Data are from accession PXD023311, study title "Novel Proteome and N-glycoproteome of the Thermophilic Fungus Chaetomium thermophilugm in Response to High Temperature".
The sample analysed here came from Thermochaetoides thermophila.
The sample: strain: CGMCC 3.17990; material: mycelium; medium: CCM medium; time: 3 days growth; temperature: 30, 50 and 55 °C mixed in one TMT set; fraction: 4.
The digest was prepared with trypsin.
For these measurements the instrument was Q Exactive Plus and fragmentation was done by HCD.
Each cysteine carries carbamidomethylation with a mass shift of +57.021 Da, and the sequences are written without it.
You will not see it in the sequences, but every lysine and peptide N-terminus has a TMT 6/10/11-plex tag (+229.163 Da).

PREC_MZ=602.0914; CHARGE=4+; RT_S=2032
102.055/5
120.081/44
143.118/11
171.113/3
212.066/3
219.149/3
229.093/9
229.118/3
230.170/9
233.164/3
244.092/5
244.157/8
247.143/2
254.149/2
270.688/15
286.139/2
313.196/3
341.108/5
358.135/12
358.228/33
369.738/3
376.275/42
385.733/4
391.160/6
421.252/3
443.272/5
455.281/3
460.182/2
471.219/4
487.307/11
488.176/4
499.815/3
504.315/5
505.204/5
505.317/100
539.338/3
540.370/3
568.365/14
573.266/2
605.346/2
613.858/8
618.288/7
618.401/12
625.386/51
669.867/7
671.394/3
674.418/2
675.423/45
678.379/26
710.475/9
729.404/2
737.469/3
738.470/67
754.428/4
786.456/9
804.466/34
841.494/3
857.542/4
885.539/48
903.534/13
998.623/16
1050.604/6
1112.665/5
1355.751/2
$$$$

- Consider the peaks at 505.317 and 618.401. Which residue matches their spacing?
  The spacing of 113.084 matches leucine or isoleucine (L/I), whose residue mass is 113.084.

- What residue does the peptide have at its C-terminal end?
  K, that is, lysine.

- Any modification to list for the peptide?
  None.

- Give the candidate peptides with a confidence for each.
  1. QPIGLFINNEFVEGIEK | 0.99

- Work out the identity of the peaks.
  [(102.055, "immonium E"), (120.081, "immonium F"), (143.118, "internal IG-CO"), (171.113, "internal IG"), (219.149, "internal FV-CO"), (229.093, "internal NN"), (229.118, "internal VE"), (230.170, "tag ion"), (244.092, "internal NE"), (244.157, "y2-H2O++"), (247.143, "internal FV"), (286.139, "internal VEG"), (358.135, "internal NNE"), (358.228, "b1"), (376.275, "y1"), (391.160, "internal NEF"), (455.281, "b2"), (471.219, "internal INNE"), (487.307, "y2-H2O"), (505.204, "internal NNEF"), (505.317, "y2"), (540.370, "a3"), (568.365, "b3"), (618.401, "y3"), (625.386, "b4"), (675.423, "y4"), (710.475, "a5"), (738.470, "b5"), (786.456, "y5-H2O"), (804.466, "y5"), (857.542, "a6"), (885.539, "b6"), (903.534, "y6"), (998.623, "b7"), (1050.604, "y7"), (1112.665, "b8"), (1355.751, "b10")]

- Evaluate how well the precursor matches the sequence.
  Referenced to the computed m/z of 602.0925, the error is -1.8 ppm.

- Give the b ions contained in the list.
  b1, b2, b3, b4, b5, b6, b7, b8 and b10.

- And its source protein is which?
  aldehyde dehydrogenase (NAD(+)) (CTHT_0006570, G0RYG1, Chaetomium thermophilum), residues 111 to 127.

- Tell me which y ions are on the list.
  y1, y2, y3, y4, y5, y6 and y7.